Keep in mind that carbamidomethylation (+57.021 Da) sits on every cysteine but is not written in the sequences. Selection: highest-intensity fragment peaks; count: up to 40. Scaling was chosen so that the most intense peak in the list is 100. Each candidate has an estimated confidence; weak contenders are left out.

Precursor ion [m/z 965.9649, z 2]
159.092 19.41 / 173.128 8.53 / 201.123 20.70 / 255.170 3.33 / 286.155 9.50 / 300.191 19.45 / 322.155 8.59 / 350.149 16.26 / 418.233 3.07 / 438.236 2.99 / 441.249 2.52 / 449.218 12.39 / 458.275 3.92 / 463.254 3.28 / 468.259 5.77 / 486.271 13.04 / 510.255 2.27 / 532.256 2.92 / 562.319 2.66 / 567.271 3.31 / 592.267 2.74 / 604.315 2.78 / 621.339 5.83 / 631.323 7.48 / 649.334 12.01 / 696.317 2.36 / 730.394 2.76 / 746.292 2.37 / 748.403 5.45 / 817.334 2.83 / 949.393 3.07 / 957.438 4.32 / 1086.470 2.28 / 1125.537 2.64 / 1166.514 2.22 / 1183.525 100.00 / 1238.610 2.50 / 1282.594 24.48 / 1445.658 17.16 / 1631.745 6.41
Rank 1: SLVWYVPENFEEAGYK
Match confidence: confident
Modified residues: none
Elemental formula: C92H127N19O27
Bonds covered: 9 of 15
Observed mass: 1929.915 Da
Stretches of unproven order: S1-L2, N9-F10, A13-K16
Peak assignments:
mz,ion
438.236,y4
696.317,y6
957.438,y8
1086.470,y9
1183.525,y10
592.267,y10++
1282.594,y11
1445.658,y12
1631.745,y13
201.123,b2
300.191,b3
486.271,b4
649.334,b5
748.403,b6
468.259,b4-H2O
631.323,b5-H2O
730.394,b6-H2O
173.128,a2
458.275,a4
621.339,a5
286.155,int(VW)
322.155,int(WY-CO)
350.149,int(WY)
449.218,int(VWY)
159.092,immonium W

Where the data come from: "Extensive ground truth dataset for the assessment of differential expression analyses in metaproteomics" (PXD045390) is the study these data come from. Proteins were proteolysed with trypsin. Spectra from Orbitrap Exploris 480, fragmentation method HCD.